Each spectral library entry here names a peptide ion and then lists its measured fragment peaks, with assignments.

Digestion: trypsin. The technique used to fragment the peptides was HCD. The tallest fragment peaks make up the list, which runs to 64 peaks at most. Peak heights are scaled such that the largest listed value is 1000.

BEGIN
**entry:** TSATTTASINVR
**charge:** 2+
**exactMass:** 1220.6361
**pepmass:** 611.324
      质荷比      相对强度        归属
=============================
   86.096        69   imm L/I
  110.071        86
  113.019        40
  122.917        42
  129.102       162
  130.086        58
  136.076        66
  138.735        48
  143.082        92
  147.113        80
  158.092        60   y1-NH3+
  161.092       129       a2+
  171.076       348   b2-H2O+
  173.092       109   int. AT
  175.119       247       y1+
  178.253       106
  185.091       112
  189.087       263       b2+
  203.103        76   int. TT
  219.079        69
  239.095       161
  240.095        70
  242.113       386   b3-H2O+
  244.165       102
  256.128        85
  259.912        64
  260.124       128       b3+
  282.901        63
  299.060       103
  315.168        80  int. SIN
  333.174        79
  343.161       167   b4-H2O+
  355.071       491
  356.072       614
  357.069       279
  361.173       138       b4+
  388.229       109       y3+
  408.189       117
  426.196        83
  444.212       102   b5-H2O+
  463.758       158
  499.273        81
  501.319        79       y4+
  508.278        97 y10-H2O++
  509.251        85
  528.203        74
  535.924       104
  575.318       134
  588.348       450       y5+
  593.320       287
  602.314       135 parent-H2O++
  602.799        82
  659.387       635       y6+
  660.380       111
  760.436       968       y7+
  825.461        77
  861.485      1000       y8+
  962.531       677       y9+
 1033.572       360      y10+
END
Conf.: 99%

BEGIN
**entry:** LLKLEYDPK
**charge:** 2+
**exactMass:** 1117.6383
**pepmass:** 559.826
      质荷比      相对强度        归属
=============================
   84.080        15 imm K-NH3
   86.096        66   imm L/I
  110.070        22
  123.181        22
  129.101       239   y1-H2O+
  136.075        47     imm Y
  147.112        89       y1+
  175.119        48
  178.237        35
  178.269        53
  199.180       165       a2+
  226.155       101   y2-H2O+
  227.065        58
  227.173        62       b2+
  231.634        27
  244.165      1000       y2+
  244.210        21
  284.157        36
  301.113        29
  446.748        47      y7++
  450.340        33   b4-H2O+
  468.359        89       b4+
  503.283        38      y8++
  516.282        93
  522.252        39       y4+
  542.299       214
  597.401        61       b5+
  649.325       228
  651.312        76
  717.392        71
  762.403        59
  764.392       173       y6+
  765.408        43
  818.445       116
  875.493       292       b7+
  892.481       129       y7+
  931.526        47
END
Conf.: 99%

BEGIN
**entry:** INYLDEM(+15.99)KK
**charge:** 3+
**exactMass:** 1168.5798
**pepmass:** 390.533
      质荷比      相对强度        归属
=============================
   84.080       100 imm K-NH3
   86.095       842   imm L/I
  129.101       335   y1-H2O+
  130.085       146   y1-NH3+
  136.075       765     imm Y
  146.060        65
  147.112       202       y1+
  149.023       190
  169.133        51
  175.118       133
  183.112       175
  197.128        56
  200.138        79       a2+
  211.108        81   b2-NH3+
  212.138        98
  218.150        72
  228.134       164       b2+
  229.120        55
  233.091       276
  235.141        64
  244.167        71
  249.159       336
  250.118      1000 int. NY-CO
  261.086       227
  267.140        74  y4-H2O++
  275.207       129       y2+
  276.139       124 int. M(+15.99)K
  277.151        66
  278.112       189   int. NY
  293.161       113
  321.155        75
  333.659        68      y5++
  345.226        72
  346.177       146
  358.244        66 y3-CH4SO+
  373.184        98   b3-H2O+
  374.174        77   b3-NH3+
  392.202        56
  422.237       121       y3+
  450.199       330
  456.227        54
  469.300       153
  471.735       151      y7++
  474.257        93
  476.733        56
  480.253        55
  487.286       132 y4-CH4SO+
  488.255        74
  505.199        68
  520.232       110
  520.747        71
  533.266        81   y4-H2O+
  551.284       164       y4+
  563.281       127
  584.306        65
  602.316       477 y5-CH4SO+
  648.303        99   y5-H2O+
  649.294        75   y5-NH3+
  666.314       673       y5+
  715.397       458 y6-CH4SO+
  761.372        57
  779.396       493       y6+
  789.398        64
  888.450        66
END
Conf.: 99%

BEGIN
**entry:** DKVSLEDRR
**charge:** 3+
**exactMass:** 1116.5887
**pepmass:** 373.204
      质荷比      相对强度        归属
=============================
   84.080       115 imm K-NH3
   86.096       247   imm L/I
   91.057        75
  115.086        50
  129.054        56
  129.102       577
  130.086       128
  136.075        99
  143.117       143
  147.112       318
  159.113        49
  166.113       113      y2++
  171.112       173
  173.128       110
  175.119       370       y1+
  181.096        63
  183.111        46
  187.108        74
  197.128        47
  199.086        73
  199.108       126
  199.181        87
  201.123       138
  209.092       108
  218.149        87
  223.627        55      y3++
  226.119       243   b2-H2O+
  227.081      1000
  227.100        46   b2-NH3+
  239.009        58
  243.144       102
  244.130        60       b2+
  260.197        56
  261.156       199
  270.145        47
  272.171       100
  280.166        52
  285.010       307
  287.008       387
  288.154        49      y4++
  297.692        66
  313.167        70
  322.686        60
  327.204       118
  337.188       120
  339.202        49
  355.071       487
  355.199        90
  357.069       476
  360.226        61
  367.198        67 parent-H2O+++
  388.209       198      y6++
  401.724        51
  414.272        96
  437.742       392      y7++
  447.258       189
  490.226        50
  497.320       167
  526.333        59
  546.326       151
  547.322        53
  594.375       297
  647.374       245
  707.457        50
END
Conf.: 99%